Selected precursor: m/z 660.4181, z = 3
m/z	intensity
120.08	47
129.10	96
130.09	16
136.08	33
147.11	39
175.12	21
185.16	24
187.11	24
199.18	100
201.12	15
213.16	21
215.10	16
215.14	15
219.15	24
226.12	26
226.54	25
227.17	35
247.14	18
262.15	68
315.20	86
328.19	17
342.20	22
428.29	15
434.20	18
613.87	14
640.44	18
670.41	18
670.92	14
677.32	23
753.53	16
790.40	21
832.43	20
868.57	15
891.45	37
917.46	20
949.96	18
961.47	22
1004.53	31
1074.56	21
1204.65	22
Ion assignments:
129.10 y1-H2O
315.20 y3
147.11 y1
136.08 immonium Y
226.12 b2-H2O
670.41 b11²⁺
640.44 y6
753.53 y7
130.09 y1-NH3
428.29 y4
868.57 y15²⁺
201.12 y2-NH3
613.87 b10²⁺
Top hit: DKNYIRLPLILVILPAK
Probability correct: 0.90
Molecular formula: C95H163N23O22 | Monoisotopic mass: 1978.2343 Da | Precursor error: -0.9 ppm | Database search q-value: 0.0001 | Protein: PrcB C-terminal domain-containing protein (Ferpe_1565, H9UDN9) | Protein positions: 112-128 | Precursor neutral mass: 1978.232 Da

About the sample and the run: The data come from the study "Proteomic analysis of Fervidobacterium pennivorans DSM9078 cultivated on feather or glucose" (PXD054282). Biological source: Fervidobacterium pennivorans DSM 9078. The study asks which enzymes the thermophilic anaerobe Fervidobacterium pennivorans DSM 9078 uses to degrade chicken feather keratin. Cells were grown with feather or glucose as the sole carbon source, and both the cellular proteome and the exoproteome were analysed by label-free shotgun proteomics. The sample: strain: DSM 9078; genome: CP003260. Peptides were produced with trypsin as the protease. Recorded on Orbitrap Exploris 480.